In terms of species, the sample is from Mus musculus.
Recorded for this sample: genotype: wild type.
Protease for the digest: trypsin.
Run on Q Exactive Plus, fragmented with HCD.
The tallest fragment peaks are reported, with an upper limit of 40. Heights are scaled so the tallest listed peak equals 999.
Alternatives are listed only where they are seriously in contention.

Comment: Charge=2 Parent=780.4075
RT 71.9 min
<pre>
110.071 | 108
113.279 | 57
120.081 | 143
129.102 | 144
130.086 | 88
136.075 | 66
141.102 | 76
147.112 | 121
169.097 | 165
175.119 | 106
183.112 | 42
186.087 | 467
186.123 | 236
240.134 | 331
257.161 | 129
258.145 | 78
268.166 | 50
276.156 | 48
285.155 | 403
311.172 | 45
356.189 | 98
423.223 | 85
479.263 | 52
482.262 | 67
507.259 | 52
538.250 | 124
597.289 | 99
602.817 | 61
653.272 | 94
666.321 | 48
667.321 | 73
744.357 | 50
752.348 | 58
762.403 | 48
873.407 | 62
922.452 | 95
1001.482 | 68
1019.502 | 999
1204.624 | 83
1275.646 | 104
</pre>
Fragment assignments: 120.081 immonium F; 129.102 y1-H2O; 130.086 y1-NH3; 147.112 y1; 186.087 b2; 257.161 a3; 258.145 y2-H2O; 268.166 int PGL; 276.156 y2; 285.155 b3; 356.189 b4; 423.223 y3; 482.262 int PGLVD; 538.250 y4; 597.289 int PGLVDD; 602.817 y10 2+; 653.272 y5; 752.348 y6; 922.452 y8; 1001.482 y9-H2O; 1019.502 y9; 1204.624 y10; 1275.646 y11
Peptide call: ANVAK(cam)PGLVDDFEK (fairly confident)
Modifications: carbamidomethylation on K5
Formula: C69H110N18O23
Precursor error: +0.8 ppm
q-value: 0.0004
Source protein: ATP synthase peripheral stalk subunit d, mitochondrial (Atp5pd, Q9DCX2)
Position in protein: 59-72
Measured neutral mass: 1558.800 Da